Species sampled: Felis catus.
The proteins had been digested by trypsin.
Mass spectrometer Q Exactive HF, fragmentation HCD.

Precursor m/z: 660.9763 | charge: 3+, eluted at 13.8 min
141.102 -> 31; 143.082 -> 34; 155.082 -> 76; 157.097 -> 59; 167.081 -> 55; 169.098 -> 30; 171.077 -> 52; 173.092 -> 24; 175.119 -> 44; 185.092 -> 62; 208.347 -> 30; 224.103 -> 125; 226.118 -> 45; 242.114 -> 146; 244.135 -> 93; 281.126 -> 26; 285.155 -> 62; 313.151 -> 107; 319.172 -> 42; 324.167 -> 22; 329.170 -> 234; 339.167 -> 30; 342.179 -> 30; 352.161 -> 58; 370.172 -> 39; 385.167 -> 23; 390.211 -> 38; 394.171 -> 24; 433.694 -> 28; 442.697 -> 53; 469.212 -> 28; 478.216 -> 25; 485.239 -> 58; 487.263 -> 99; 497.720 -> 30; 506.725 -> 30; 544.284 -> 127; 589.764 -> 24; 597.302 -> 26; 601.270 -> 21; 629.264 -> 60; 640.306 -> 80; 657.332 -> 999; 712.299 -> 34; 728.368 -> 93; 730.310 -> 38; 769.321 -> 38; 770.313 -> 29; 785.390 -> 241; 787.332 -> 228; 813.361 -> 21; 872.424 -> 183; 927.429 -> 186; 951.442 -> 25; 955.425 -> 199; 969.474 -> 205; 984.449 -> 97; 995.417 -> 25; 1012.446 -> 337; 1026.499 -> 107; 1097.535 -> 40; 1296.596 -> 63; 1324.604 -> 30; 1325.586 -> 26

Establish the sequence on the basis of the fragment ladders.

The neutral mass is 1979.907 Da for the 3+ precursor at m/z 660.9763.

y ions, from the C-terminus, starting at water plus a proton (19.018):
y1 175.119: +156.101 = R
y3 319.172: +144.053 = a gap consistent with G + S
y4 390.211: +71.039 = A
y5 487.263: +97.052 = P
y6 544.284: +57.021 = G
y7 657.332: +113.048 = P(+15.99)
y8 728.368: +71.036 = A
y9 785.390: +57.022 = G
y10 872.424: +87.034 = S
y11 969.474: +97.050 = P
y12 1026.499: +57.025 = G
y13 1097.535: +71.036 = A
Going from the last y ion to the whole peptide (MH+): 883.38 = a gap, left open

Reading from the N-terminal end, the b series starts at a proton (1.007):
b ion 629.264: +628.257 = a gap, left open
b ion 730.310: +101.046 = T
b ion 787.332: +57.022 = G
b ion 955.425: +168.093 = a gap consistent with A + P
b ion 1012.446: +57.021 = G

Between the cleavages of b 787.332 and y 1097.535, by the precursor mass: 97.05 = P

These steps get as far as (628.257 Da)TGPAGPSGAP[Oxidation]GPA(144.053 Da)R, leaving the gaps open.

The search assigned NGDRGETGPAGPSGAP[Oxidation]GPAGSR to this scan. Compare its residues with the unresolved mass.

The gap of 628.257 is NGDRGE, calculated 628.257.
The gap of 144.053 is GS, calculated 144.053.
Total: 1979.905 Da calculated, 1979.907 Da from the precursor.

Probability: 90%
Peak labels:
657.33  y7
1012.45  b11
785.39  y9
329.17  y7²⁺
787.33  b8
969.47  y11
955.43  b10
927.43  a10
872.42  y10
242.11  int(GPS)
544.28  y6
224.10  int(GPS-H2O)
313.15  int(AGPS)
1026.50  y12
487.26  y5
984.45  a11
244.14  y5²⁺
728.37  y8
640.31  y7-NH3
155.08  int(GP)
185.09  int(PS)
629.26  b6
157.10  int(PS-CO)
485.24  y11²⁺
167.08  int(PS-H2O)
442.70  b9²⁺
171.08  int(P[Oxidation]G)
226.12  int(GPA)
175.12  y1
319.17  y3
1097.54  y13
390.21  y4
730.31  b7
769.32  b8-H2O
712.30  b7-H2O
143.08  int(P[Oxidation]G-CO)
141.10  int(PA-CO)
339.17  int(AP[Oxidation]GP)
169.10  int(PA)
497.72  b11-H2O²⁺
506.73  b11²⁺
770.31  b8-NH3
433.69  b9-H2O²⁺
469.21  b10-H2O²⁺
995.42  b11-NH3
478.22  b10²⁺
394.17  b8²⁺
589.76  b13-H2O²⁺
385.17  b8-H2O²⁺
601.27  a6